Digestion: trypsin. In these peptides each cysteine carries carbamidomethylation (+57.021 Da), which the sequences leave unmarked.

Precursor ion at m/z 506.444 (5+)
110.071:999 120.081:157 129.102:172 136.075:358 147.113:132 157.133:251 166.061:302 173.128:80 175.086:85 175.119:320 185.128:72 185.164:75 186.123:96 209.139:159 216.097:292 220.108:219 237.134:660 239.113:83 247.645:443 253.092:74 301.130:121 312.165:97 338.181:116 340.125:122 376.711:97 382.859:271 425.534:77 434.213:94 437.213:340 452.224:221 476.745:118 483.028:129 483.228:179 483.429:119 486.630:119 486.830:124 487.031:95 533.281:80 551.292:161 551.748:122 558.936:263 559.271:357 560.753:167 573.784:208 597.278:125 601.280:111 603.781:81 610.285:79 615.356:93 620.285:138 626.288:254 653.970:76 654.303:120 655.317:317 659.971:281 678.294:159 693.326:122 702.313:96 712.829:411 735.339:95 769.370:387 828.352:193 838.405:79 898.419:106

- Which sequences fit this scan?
  VHTNVTSDHLDYHGTVEEYRR
Probability: 99%

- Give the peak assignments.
  - imm H, 110.071
- imm Y, 136.075
- y1, 175.119
- a2, 209.139
- int. TN, 216.097
- b2, 237.134
- int. HT, 239.113
- y3(2+), 247.645
- int. DH, 253.092
- int. YH, 301.130
- y4(2+), 312.165
- b3, 338.181
- int. SDH, 340.125
- y9(3+), 382.859
- b4-18, 434.213
- y10(3+), 437.213
- b4, 452.224
- y7(2+), 476.745
- y20(5+), 486.630
- y20(5+) 13C, 486.830
- y20(5+) 13C2, 487.031
- b5-18, 533.281
- b5, 551.292
- y13(3+), 558.936
- y13(3+) 13C, 559.271
- y9(2+), 573.784
- y14(3+), 597.278
- b11-18(2+), 601.280
- b11(2+), 610.285
- y15(3+), 626.288
- y10(2+), 655.317
- y16(3+), 659.971
- y11(2+), 712.829
- y5-17, 735.339
- y12(2+), 769.370